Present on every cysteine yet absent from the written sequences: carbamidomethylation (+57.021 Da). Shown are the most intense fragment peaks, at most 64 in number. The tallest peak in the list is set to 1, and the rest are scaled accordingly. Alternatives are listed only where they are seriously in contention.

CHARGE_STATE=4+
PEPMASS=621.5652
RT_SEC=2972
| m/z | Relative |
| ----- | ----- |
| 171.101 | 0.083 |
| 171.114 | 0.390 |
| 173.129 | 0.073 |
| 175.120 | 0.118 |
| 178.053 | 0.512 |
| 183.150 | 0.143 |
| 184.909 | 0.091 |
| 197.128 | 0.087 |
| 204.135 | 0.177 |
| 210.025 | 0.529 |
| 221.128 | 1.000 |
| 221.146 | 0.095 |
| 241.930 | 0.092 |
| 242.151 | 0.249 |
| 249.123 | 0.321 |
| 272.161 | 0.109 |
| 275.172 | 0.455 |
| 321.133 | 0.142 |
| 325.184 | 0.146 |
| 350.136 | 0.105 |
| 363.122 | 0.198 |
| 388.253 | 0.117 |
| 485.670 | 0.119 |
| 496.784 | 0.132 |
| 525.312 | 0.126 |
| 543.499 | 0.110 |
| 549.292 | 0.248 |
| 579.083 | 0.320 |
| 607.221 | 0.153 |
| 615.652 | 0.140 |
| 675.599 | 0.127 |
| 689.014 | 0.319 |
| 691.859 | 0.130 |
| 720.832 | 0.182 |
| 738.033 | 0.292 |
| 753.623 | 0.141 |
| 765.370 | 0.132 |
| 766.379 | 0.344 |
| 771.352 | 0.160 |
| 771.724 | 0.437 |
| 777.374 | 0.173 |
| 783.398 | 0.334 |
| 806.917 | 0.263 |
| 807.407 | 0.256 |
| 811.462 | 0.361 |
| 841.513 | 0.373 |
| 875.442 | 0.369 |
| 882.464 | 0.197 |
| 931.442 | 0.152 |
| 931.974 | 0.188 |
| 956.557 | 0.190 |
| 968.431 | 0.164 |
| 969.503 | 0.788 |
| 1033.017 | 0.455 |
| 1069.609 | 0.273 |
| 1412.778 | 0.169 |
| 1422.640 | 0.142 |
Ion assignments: 171.114 b2, 204.135 y2, 221.128 internal-TF-CO, 242.151 internal-LAG, 249.123 internal-TF, 272.161 b3, 275.172 y3, 350.136 internal-FSD, 388.253 y4, 525.312 y5, 549.292 y10^2+, 689.014 y19^3+, 691.859 y13^2+, 738.033 y20^3+, 766.379 y7-NH3, 771.724 y21^3+, 783.398 y7, 806.917 y15^2+, 875.442 y16^2+, 882.464 y8, 931.974 y17^2+, 969.503 y9, 1033.017 y19^2+
Interpretation: AVTFSDLHTEEGVKSVEEHLAGK [very strong]
PTMs: none | Chemical formula: C108H171N29O38 | Theoretical neutral mass: 2482.2340 Da | Precursor error: -0.9 ppm | Matched intensity: 54% | Bond coverage: 15 of 22 | Observed mass: 2482.232 Da

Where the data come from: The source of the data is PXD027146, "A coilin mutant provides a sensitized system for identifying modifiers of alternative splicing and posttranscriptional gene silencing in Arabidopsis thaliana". Species of origin: Arabidopsis thaliana. Immunoprecipitation-mass spectrometry was used to find proteins that interact with coilin in Arabidopsis. Transgenic seedlings expressing epitope-tagged coilin (coilin-FLAG, FLAG-coilin or coilin-mRed) were used as bait, with anti-FLAG or RFP-trap pull-downs. Conditions of this sample: strain: Col-0; material: seedlings; time: 2 weeks old. Peptides were generated by digestion with trypsin. Note that the data were acquired on Q Exactive with HCD fragmentation.